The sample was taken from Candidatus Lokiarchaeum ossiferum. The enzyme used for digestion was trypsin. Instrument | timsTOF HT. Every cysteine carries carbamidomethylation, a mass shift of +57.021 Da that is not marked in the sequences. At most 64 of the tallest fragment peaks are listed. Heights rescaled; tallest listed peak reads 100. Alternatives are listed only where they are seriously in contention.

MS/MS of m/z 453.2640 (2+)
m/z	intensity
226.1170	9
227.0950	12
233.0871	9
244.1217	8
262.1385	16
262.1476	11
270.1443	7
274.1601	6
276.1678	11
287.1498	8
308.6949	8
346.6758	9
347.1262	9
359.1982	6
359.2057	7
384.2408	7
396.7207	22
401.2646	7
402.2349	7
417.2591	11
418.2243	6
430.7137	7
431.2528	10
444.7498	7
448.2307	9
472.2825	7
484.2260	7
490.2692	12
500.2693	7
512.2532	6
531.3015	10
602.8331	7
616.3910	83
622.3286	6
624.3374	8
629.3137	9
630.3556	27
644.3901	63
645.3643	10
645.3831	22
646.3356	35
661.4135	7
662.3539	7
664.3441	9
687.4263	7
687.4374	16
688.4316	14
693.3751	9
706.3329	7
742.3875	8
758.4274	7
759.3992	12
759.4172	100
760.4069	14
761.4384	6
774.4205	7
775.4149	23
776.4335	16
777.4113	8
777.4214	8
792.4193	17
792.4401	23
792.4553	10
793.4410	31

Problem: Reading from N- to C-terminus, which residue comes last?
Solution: Lysine (K).

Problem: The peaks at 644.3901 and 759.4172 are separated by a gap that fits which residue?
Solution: The residue mass of aspartate (D) is 115.0269, which matches the gap of 115.0271.

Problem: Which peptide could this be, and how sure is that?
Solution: IFRGGIDK
ID confidence: 0.99
Alternative assignments: n/a

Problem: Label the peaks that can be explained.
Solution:
ion	m/z
y2 +DK	262.1385
y6	645.3643
y7 +F	792.4401
y7²⁺	396.7207
b3 +IFR	417.2591
b5 +GG	531.3015
b6 +I	644.3901
b7 +D	759.4172
y7-H2O	774.4205
y7-NH3	775.4149
b7-NH3	742.3875
a6	616.3910
precursor-NH3²⁺	444.7498

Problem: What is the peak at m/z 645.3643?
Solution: mz=645.3643; ion=y6; description=the last 6 residues (RGGIDK), charge 1+

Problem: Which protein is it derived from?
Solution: DRTGG domain-containing protein (NEF87_001704, A0ABY6HSH7), residues 256 to 263.

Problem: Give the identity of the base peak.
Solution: It is b7 at m/z 759.4172: the first 7 residues (IFRGGID), charge 1+.